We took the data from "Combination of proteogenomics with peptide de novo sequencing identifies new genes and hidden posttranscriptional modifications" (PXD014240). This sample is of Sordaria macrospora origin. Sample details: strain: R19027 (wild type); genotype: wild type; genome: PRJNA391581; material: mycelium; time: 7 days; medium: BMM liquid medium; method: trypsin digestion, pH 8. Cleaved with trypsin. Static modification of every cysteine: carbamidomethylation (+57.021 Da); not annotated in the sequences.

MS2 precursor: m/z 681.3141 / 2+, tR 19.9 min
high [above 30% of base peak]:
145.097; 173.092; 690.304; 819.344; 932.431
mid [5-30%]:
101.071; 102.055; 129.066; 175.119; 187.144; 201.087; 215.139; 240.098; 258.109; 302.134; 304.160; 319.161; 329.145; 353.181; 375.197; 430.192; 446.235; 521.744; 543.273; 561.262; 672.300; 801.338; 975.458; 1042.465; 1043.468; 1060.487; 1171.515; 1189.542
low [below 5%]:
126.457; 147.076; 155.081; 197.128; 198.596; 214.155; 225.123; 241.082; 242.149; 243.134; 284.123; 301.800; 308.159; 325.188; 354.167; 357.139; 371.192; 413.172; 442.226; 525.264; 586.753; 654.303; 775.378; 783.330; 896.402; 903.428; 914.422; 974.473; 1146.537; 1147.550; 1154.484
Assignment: TAEQLEEDAAER (confidence 0.99)
Elemental formula: C54H88N16O25 | Error: +2.2 ppm | Share of listed intensity explained: 87% | Bond coverage: 10 of 11 | Protein match: Pre-mRNA-splicing factor cef-1 (SMACR_07056, A0A8S8ZFW7) | Protein positions: 510-521 | Precursor neutral mass: 1360.614 Da | Stretches of unproven order: T1-A2
Matched peaks:
175.12 y1
304.16 y2
375.20 y3
446.24 y4
561.26 y5
690.30 y6
819.34 y7
932.43 y8
1060.49 y9
1189.54 y10
173.09 b2
302.13 b3
430.19 b4
543.27 b5
801.34 y7-H2O
914.42 y8-H2O
1043.47 y9-NH3
521.74 y9-H2O^2
1171.52 y10-H2O
586.75 y10-NH3^2
155.08 b2-H2O
284.12 b3-H2O
525.26 b5-H2O
654.30 b6-H2O
145.10 a2
672.30 prec-H2O^2
201.09 AE internal
214.16 QL-CO internal
215.14 LE-CO internal
225.12 LE-H2O internal
240.10 EQ-H2O internal
242.15 QL internal
243.13 LE internal
258.11 EQ internal
329.15 AEQ internal
353.18 EQL-H2O internal
371.19 EQL internal
442.23 AEQL internal
101.07 immonium Q
102.06 immonium E